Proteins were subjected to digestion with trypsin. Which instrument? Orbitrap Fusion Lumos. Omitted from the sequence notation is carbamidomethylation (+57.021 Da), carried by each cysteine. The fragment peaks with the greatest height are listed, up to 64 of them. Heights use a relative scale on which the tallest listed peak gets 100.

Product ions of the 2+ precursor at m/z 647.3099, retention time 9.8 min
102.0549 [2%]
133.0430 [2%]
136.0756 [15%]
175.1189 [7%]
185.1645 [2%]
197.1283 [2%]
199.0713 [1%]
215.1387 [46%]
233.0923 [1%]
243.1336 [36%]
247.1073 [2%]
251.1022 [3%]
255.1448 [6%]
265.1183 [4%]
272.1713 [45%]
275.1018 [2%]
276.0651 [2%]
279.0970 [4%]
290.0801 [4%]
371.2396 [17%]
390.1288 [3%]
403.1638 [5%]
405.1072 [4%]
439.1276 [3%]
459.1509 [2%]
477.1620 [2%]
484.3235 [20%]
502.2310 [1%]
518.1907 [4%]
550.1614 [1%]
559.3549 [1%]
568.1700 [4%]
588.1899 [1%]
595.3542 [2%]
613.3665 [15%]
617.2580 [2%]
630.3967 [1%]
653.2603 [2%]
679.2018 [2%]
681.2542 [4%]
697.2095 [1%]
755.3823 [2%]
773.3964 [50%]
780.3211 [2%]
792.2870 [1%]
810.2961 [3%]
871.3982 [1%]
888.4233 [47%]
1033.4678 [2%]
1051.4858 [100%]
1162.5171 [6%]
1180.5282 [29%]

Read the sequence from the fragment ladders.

Given a precursor m/z of 647.3099 and a charge of 2+, the neutral mass equals 1292.605 Da.

From a start of water plus a proton (19.018), the y ions read from the C-terminal end:
y1 175.1189: +156.1011 = R
y2 272.1713: +97.0524 = P
y3 371.2396: +99.0683 = V
y4 484.3235: +113.0839 = L/I
y5 613.3665: +129.0430 = E
y6 773.3964: +160.0299 = C(+57.02)
y7 888.4233: +115.0269 = D
y8 1051.4858: +163.0625 = Y
y9 1180.5282: +129.0424 = E
Remainder from the last y ion to MH+: 113.08 = L/I

b series | from N-terminus | start H+ (1.007):
b2 243.1336: +242.1263 = a gap, perhaps E + L/I, or K + N
b 681.2542: +438.1206 = an unassigned stretch
b 810.2961: +129.0419 = E

For the matched peptide, IEYDCELVPR, the calculated mass is 1292.607 Da. Caveat: nothing in these steps tells L from I.

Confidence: near certain
Peaks accounted for:
  102.0549 immonium E
  133.0430 immonium C(cam)
  136.0756 immonium Y
  175.1189 y1
  197.1283 VP internal
  215.1387 a2
  243.1336 b2
  251.1022 YD-CO internal
  255.1448 y2-NH3
  272.1713 y2
  276.0651 DC internal
  279.0970 YD internal
  290.0801 CE internal
  371.2396 y3
  403.1638 CEL internal
  405.1072 DCE internal
  439.1276 YDC internal
  484.3235 y4
  502.2310 CELV internal
  518.1907 DCEL internal
  568.1700 EYDC internal
  595.3542 y5-H2O
  613.3665 y5
  653.2603 a5
  681.2542 b5
  755.3823 y6-H2O
  773.3964 y6
  792.2870 b6-H2O
  810.2961 b6
  871.3982 y7-NH3
  888.4233 y7
  1033.4678 y8-H2O
  1051.4858 y8
  1162.5171 y9-H2O
  1180.5282 y9